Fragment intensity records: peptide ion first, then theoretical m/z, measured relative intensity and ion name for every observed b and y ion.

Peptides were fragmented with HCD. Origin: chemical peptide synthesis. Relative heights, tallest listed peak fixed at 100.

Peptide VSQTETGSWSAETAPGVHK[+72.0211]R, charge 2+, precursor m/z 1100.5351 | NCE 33
175.1190 -> I=16 [y1]
375.2350 -> I=10 [y2]
416.2140 -> I=9 [b4]
512.2939 -> I=22 [y3]
668.3839 -> I=7 [y5]
765.4366 -> I=100 [y6]
836.4737 -> I=26 [y7]
937.5214 -> I=33 [y8]
1063.4691 -> I=4 [b10]
1066.5640 -> I=32 [y9]
1137.6011 -> I=37 [y10]
1224.6332 -> I=72 [y11]
1410.7124 -> I=31 [y12]
1497.7445 -> I=20 [y13]
1554.7659 -> I=34 [y14]
1655.8136 -> I=29 [y15]
1784.8562 -> I=10 [y16]
1885.9039 -> I=5 [y17]

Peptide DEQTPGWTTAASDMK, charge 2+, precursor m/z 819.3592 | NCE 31
147.1128 -> I=85 [y1]
245.0768 -> I=32 [b2]
278.1533 -> I=27 [y2]
373.1354 -> I=24 [b3]
474.1831 -> I=44 [b4]
480.2122 -> I=19 [y4]
551.2494 -> I=20 [y5]
622.2865 -> I=4 [y6]
633.2952 -> I=8 [y12++]
723.3342 -> I=14 [y7]
824.3818 -> I=19 [y8]
915.3843 -> I=3 [b8]
1010.4612 -> I=13 [y9]
1016.4319 -> I=2 [b9]
1067.4827 -> I=26 [y10]
1164.5354 -> I=100 [y11]
1265.5830 -> I=16 [y12]

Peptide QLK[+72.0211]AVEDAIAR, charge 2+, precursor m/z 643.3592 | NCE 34
175.1190 -> I=22 [y1]
242.1499 -> I=10 [b2]
246.1561 -> I=8 [y2]
359.2401 -> I=4 [y3]
430.2773 -> I=32 [y4]
442.2660 -> I=11 [b3]
513.3031 -> I=1 [b4]
522.7878 -> I=5 [y9++]
545.3042 -> I=16 [y5]
674.3468 -> I=52 [y6]
773.4152 -> I=59 [y7]
844.4523 -> I=100 [y8]
1044.5684 -> I=75 [y9]
1157.6525 -> I=4 [y10]

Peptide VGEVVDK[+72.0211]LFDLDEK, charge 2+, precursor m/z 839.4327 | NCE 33
147.1128 -> I=12 [y1]
157.0972 -> I=31 [b2]
276.1554 -> I=19 [y2]
286.1397 -> I=100 [b3]
385.2082 -> I=32 [b4]
391.1823 -> I=16 [y3]
484.2766 -> I=5 [b5]
504.2664 -> I=19 [y4]
619.2933 -> I=26 [y5]
766.3618 -> I=37 [y6]
879.4458 -> I=28 [y7]
1079.5619 -> I=21 [y8]
1194.5889 -> I=40 [y9]
1293.6572 -> I=42 [y10]
1392.7257 -> I=8 [y11]

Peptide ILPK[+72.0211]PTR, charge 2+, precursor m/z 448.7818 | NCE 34
175.1190 -> I=34 [y1]
227.1754 -> I=9 [b2]
276.1666 -> I=2 [y2]
335.6978 -> I=47 [y5++]
373.2194 -> I=41 [y3]
573.3355 -> I=12 [y4]
670.3882 -> I=100 [y5]
783.4723 -> I=2 [y6]

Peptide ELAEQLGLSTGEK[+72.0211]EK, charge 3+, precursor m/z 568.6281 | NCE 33
147.1128 -> I=30 [y1]
243.1339 -> I=39 [b2]
276.1554 -> I=9 [y2]
314.1711 -> I=7 [b3]
382.1953 -> I=10 [y6++]
476.2715 -> I=33 [y3]
482.2533 -> I=4 [y8++]
571.2722 -> I=25 [b5]
605.3141 -> I=16 [y4]
662.3356 -> I=99 [y5]
684.3563 -> I=19 [b6]
741.3777 -> I=24 [b7]
763.3832 -> I=59 [y6]
850.4153 -> I=100 [y7]
854.4618 -> I=8 [b8]
963.4993 -> I=15 [y8]
1020.5208 -> I=21 [y9]
1133.6049 -> I=9 [y10]

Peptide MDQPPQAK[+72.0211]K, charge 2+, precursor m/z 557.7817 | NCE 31
147.1128 -> I=17 [y1]
247.0747 -> I=21 [b2]
322.1923 -> I=12 [y5++]
347.2289 -> I=9 [y2]
370.7187 -> I=23 [y6++]
375.1333 -> I=18 [b3]
418.2660 -> I=10 [y3]
492.2614 -> I=1 [y8++]
546.3246 -> I=3 [y4]
643.3774 -> I=32 [y5]
697.2974 -> I=1 [b6]
740.4301 -> I=100 [y6]
768.3345 -> I=1 [b7]
868.4887 -> I=2 [y7]
968.4506 -> I=1 [b8]
983.5156 -> I=6 [y8]

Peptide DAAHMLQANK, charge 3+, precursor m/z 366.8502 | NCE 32
147.1128 -> I=93 [y1]
187.0713 -> I=31 [b2]
230.6293 -> I=7 [y4++]
258.1085 -> I=2 [b3]
261.1557 -> I=64 [y2]
263.6076 -> I=3 [b5++]
320.1496 -> I=6 [b6++]
332.1928 -> I=78 [y3]
395.1674 -> I=23 [b4]
421.2211 -> I=49 [y7++]
456.7396 -> I=100 [y8++]
460.2514 -> I=23 [y4]
492.2582 -> I=34 [y9++]
526.2078 -> I=17 [b5]
573.3355 -> I=29 [y5]
639.2919 -> I=18 [b6]
704.3760 -> I=79 [y6]
767.3505 -> I=9 [b7]
838.3876 -> I=3 [b8]

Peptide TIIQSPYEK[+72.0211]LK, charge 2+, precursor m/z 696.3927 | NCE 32
147.1128 -> I=21 [y1]
215.1390 -> I=100 [b2]
260.1969 -> I=2 [y2]
328.2231 -> I=5 [b3]
425.2395 -> I=5 [y6++]
456.2816 -> I=2 [b4]
460.3130 -> I=8 [y3]
468.7555 -> I=1 [y7++]
532.7848 -> I=1 [y8++]
543.3137 -> I=1 [b5]
566.7979 -> I=1 [b9++]
589.3555 -> I=2 [y4]
623.3399 -> I=1 [b10++]
640.3665 -> I=1 [b6]
849.4716 -> I=20 [y6]
932.4724 -> I=1 [b8]
936.5037 -> I=25 [y7]
1064.5623 -> I=11 [y8]
1132.5885 -> I=1 [b9]
1177.6464 -> I=15 [y9]

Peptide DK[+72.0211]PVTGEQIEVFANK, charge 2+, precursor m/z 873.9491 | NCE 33
147.1128 -> I=30 [y1]
261.1557 -> I=23 [y2]
316.1503 -> I=75 [b2]
332.1928 -> I=25 [y3]
413.2031 -> I=19 [b3]
479.2613 -> I=53 [y4]
512.2715 -> I=5 [b4]
578.3297 -> I=27 [y5]
613.3192 -> I=4 [b5]
707.3723 -> I=52 [y6]
716.3776 -> I=37 [y13++]
820.4564 -> I=20 [y7]
948.5149 -> I=19 [y8]
1077.5575 -> I=9 [y9]
1134.5790 -> I=59 [y10]
1235.6266 -> I=98 [y11]
1334.6951 -> I=21 [y12]
1415.7053 -> I=5 [b12]
1431.7478 -> I=100 [y13]

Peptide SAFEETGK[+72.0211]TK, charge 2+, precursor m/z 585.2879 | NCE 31
147.1128 -> I=100 [y1]
159.0764 -> I=74 [b2]
248.1605 -> I=35 [y2]
306.1448 -> I=27 [b3]
435.1874 -> I=8 [b4]
448.2766 -> I=4 [y3]
505.2980 -> I=37 [y4]
506.2533 -> I=29 [y8++]
512.2351 -> I=1 [b9++]
606.3457 -> I=70 [y5]
665.2777 -> I=1 [b6]
722.2991 -> I=3 [b7]
735.3883 -> I=98 [y6]
864.4309 -> I=66 [y7]
1011.4993 -> I=48 [y8]
1023.4630 -> I=2 [b9]